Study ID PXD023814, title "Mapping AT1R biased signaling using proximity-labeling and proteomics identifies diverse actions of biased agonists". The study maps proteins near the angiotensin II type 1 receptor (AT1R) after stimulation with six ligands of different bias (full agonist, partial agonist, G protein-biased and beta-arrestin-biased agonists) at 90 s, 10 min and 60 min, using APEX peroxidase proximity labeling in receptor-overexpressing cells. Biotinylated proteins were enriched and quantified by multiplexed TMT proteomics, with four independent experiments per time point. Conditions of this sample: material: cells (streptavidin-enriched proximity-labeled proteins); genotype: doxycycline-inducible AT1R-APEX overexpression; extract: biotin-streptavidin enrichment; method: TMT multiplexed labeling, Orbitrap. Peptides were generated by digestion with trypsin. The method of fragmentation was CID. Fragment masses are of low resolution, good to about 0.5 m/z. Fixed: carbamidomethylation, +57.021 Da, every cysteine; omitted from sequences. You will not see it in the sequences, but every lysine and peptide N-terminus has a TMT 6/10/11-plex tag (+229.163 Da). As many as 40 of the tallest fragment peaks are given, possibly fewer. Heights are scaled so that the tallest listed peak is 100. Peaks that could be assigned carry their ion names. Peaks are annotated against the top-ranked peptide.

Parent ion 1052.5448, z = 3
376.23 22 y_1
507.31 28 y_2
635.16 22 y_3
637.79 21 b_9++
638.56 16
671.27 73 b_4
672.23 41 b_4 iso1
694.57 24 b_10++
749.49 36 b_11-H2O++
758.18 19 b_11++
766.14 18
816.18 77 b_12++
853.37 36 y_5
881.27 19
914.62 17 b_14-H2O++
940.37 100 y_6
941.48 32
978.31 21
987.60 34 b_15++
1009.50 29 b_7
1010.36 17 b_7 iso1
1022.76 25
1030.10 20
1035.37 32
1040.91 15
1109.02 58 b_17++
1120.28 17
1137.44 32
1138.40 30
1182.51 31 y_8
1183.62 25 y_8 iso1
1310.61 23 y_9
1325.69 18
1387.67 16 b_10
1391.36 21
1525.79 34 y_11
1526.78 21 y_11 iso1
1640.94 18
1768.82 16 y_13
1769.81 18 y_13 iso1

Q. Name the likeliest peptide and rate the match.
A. AQLEPLQQHLQDSQQEISSMQMK - very high, 99%

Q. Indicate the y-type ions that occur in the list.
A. y1, y2, y3, y5, y6, y8, y9, y11 and y13.

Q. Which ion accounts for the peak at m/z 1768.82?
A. m/z 1768.82 = y_13; the last 13 residues (QDSQQEISSMQMK), charge 1+.

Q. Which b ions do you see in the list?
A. b4, b7, b9, b10, b11, b12, b15 and b17.

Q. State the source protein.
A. Epidermal growth factor receptor substrate 15 (EPS15, P42566), residues 473 to 495.